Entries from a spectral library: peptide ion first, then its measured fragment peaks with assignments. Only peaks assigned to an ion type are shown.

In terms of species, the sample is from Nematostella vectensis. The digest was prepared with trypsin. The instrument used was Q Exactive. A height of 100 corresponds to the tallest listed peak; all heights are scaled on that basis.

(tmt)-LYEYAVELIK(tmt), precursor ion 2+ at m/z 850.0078
[102.055, 2](imm E) [136.075, 5](imm Y) [171.112, 1](internal AV) [229.118, 2](internal VE) [230.170, 100](tag ion) [235.107, 2](internal YA) [243.133, 1](internal EL) [293.112, 4](internal YE)
[300.155, 2](internal AVE) [315.258, 27](a1) [342.201, 2](internal VEL) [343.253, 53](b1) [359.248, 1](y1-NH3) [364.149, 2](internal EYA) [376.275, 62](y1) [413.239, 2](internal AVEL)
[456.175, 3](internal YEY) [463.218, 3](internal EYAV) [478.322, 6](a2) [489.359, 26](y2) [506.316, 22](b2) [527.213, 2](internal YEYA) [602.442, 25](y3) [607.364, 11](a3)
[635.358, 44](b3) [713.474, 4](y4-H2O) [731.484, 24](y4) [798.421, 30](b4) [830.552, 18](y5) [841.001, 8](precursor-H2O++) [841.461, 5](a5) [869.458, 39](b5)
[901.589, 18](y6) [940.533, 3](a6) [968.526, 26](b6) [1064.652, 16](y7) [1069.575, 3](a7) [1097.569, 40](b7) [1175.686, 2](y8-H2O) [1182.658, 2](a8)
[1193.695, 10](y8) [1210.653, 23](b8) [1323.737, 10](b9) [1356.759, 17](y9)
Estimated probability: 99%

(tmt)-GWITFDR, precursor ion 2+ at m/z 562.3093
[112.087, 9](imm R-NH3) [120.081, 34](imm F) [158.092, 10](y1-NH3) [175.119, 100](y1) [230.169, 59](tag ion) [235.107, 2](internal FD-CO) [259.196, 4](a1) [263.102, 3](internal FD)
[273.118, 11](y2-NH3) [287.190, 12](b1) [300.170, 2](internal WI) [364.148, 4](internal TFD) [420.185, 4](y3-NH3) [445.275, 9](a2) [473.270, 22](b2) [521.235, 2](y4-NH3)
[538.259, 4](y4) [553.300, 5](precursor-H2O++) [558.358, 5](a3) [586.352, 18](b3) [634.320, 2](y5-NH3) [651.345, 3](y5) [669.388, 5](b4-H2O) [687.401, 14](b4)
[834.465, 3](b5) [837.421, 5](y6) [949.503, 12](b6)
Estimated probability: 99%

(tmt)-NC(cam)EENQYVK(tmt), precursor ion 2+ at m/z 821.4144
[102.055, 2](imm E) [133.042, 5](imm C(cam)) [136.075, 7](imm Y) [230.169, 100](tag ion) [316.217, 4](a1) [344.211, 11](b1) [376.274, 49](y1) [475.342, 15](y2)
[476.246, 5](a2) [504.241, 5](b2) [605.287, 3](a3) [633.284, 11](b3) [638.402, 13](y3) [734.330, 3](a4) [762.326, 12](b4) [766.460, 4](y4)
[812.412, 6](precursor-H2O++) [812.902, 31](precursor-NH3++) [848.369, 3](a5) [876.368, 11](b5) [880.507, 8](y5) [976.423, 7](a6) [987.400, 3](b6-NH3) [1004.424, 16](b6)
[1009.541, 6](y6) [1138.581, 5](y7) [1139.487, 6](a7) [1167.486, 17](b7) [1266.553, 13](b8) [1298.614, 2](y8)
Estimated probability: 99%

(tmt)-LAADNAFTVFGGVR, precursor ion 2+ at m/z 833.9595
[112.087, 4](imm R-NH3) [120.081, 25](imm F) [157.097, 2](internal GV) [157.108, 2](y1-H2O) [158.092, 10](y1-NH3) [175.118, 34](y1) [201.122, 2](internal TV) [205.096, 1](internal FG)
[214.118, 2](internal GGV) [230.076, 2](internal DN) [230.169, 100](tag ion) [257.160, 4](y2-NH3) [262.117, 4](internal FGG) [274.186, 2](y2) [301.113, 2](internal ADN) [314.181, 4](y3-NH3)
[315.258, 27](a1) [331.207, 3](y3) [343.253, 44](b1) [361.186, 2](internal VFGG) [371.202, 6](y4-NH3) [386.295, 5](a2) [388.229, 5](y4) [414.290, 21](b2)
[457.332, 2](a3) [485.327, 9](b3) [535.297, 5](y5) [600.353, 27](b4) [634.366, 3](y6) [714.396, 12](b5) [735.411, 4](y7) [757.436, 3](a6)
[785.432, 20](b6) [882.479, 5](y8) [904.507, 2](a7) [932.500, 8](b7) [953.519, 4](y9) [1015.536, 8](b8-H2O) [1033.549, 9](b8) [1050.541, 2](y10-NH3)
[1067.559, 21](y10) [1114.610, 2](b9-H2O) [1132.620, 3](b9) [1182.589, 5](y11) [1253.622, 6](y12) [1324.661, 12](y13)
Estimated probability: 99%

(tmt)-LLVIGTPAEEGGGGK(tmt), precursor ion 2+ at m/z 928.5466
[169.097, 2](internal PA) [213.159, 2](internal LV) [230.169, 100](tag ion) [298.138, 2](internal PAE) [315.258, 23](a1) [343.253, 62](b1) [376.274, 18](y1) [427.183, 2](internal PAEE)
[428.342, 9](a2) [433.296, 10](y2) [456.337, 79](b2) [490.316, 9](y3) [527.411, 10](a3) [547.338, 8](y4) [555.404, 78](b3) [604.359, 28](y5)
[640.494, 3](a4) [668.488, 29](b4) [715.394, 2](y6-H2O) [725.510, 21](b5) [733.401, 14](y6) [798.562, 8](a6) [808.546, 2](b6-H2O) [826.557, 21](b6)
[844.433, 2](y7-H2O) [862.443, 8](y7) [933.478, 4](y8) [1012.524, 2](y9-H2O) [1030.533, 56](y9) [1123.692, 2](b9) [1131.579, 8](y10) [1170.593, 3](y11-H2O)
[1188.603, 28](y11) [1301.684, 15](y12) [1400.755, 6](y13) [1496.818, 1](y14-NH3) [1513.837, 3](y14)
Estimated probability: 99%